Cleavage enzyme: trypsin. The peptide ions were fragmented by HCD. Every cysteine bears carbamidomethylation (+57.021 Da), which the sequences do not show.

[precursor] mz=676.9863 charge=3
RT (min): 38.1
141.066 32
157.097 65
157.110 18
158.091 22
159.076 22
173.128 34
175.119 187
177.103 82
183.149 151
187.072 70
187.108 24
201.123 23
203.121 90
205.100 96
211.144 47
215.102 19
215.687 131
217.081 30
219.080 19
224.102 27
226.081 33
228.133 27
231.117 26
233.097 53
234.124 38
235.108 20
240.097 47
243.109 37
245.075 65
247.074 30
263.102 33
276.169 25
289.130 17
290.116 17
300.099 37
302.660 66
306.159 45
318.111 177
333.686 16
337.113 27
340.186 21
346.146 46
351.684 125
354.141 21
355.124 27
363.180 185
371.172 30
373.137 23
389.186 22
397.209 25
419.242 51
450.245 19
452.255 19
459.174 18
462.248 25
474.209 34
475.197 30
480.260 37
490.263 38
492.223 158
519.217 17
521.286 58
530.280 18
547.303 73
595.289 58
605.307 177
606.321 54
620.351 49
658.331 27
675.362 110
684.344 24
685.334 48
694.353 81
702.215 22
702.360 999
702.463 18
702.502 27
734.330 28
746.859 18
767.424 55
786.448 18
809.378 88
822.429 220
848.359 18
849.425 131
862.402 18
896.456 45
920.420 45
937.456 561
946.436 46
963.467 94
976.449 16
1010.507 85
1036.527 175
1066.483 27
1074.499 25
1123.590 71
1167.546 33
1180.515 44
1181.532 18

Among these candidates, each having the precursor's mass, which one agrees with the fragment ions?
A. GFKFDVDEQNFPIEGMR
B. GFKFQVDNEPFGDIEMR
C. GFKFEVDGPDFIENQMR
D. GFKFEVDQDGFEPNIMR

Candidate A, GFKFDVDEQNFPIEGMR. The matched b and y ions number 17 for A, 6 for B, 6 for C and 8 for D.

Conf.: high
Annotated peaks: 702.36 (y6) | 175.12 (y1) | 363.18 (y3) | 605.31 (y5) | 318.11 (EGM internal) | 492.22 (y4) | 183.15 (PI-CO internal) | 849.43 (y7) | 351.68 (y6++) | 205.10 (b2) | 963.47 (y8) | 809.38 (b7) | 177.10 (a2) | 694.35 (b6) | 187.07 (EG internal) | 245.08 (DE internal) | 595.29 (b5) | 685.33 (y6-NH3) | 211.14 (PI internal) | 946.44 (y8-NH3) | 920.42 (b8-H2O) | 306.16 (y2) | 1180.52 (b10) | 490.26 (KFDV internal) | 480.26 (b4) | 300.10 (EGM-H2O internal) | 243.11 (QN internal) | 474.21 (y4-H2O) | 263.10 (FD internal) | 217.08 (DE-CO internal) | 475.20 (y4-NH3) | 355.12 (DEQ-H2O internal) | 1066.48 (b9) | 276.17 (FK internal) | 397.21 (PIEG internal) | 1074.50 (y9-NH3) | 462.25 (b4-H2O) | 684.34 (y6-H2O) | 187.11 (DV-CO internal) | 373.14 (DEQ internal) | 159.08 (EG-CO internal) | 158.09 (y1-NH3) | 340.19 (PIE internal) | 235.11 (FD-CO internal) | 215.10 (DV internal) | 157.11 (y1-H2O) | 862.40 (b15++) | 459.17 (DVDE internal) | 519.22 (EQNF internal) | 289.13 (y2-NH3)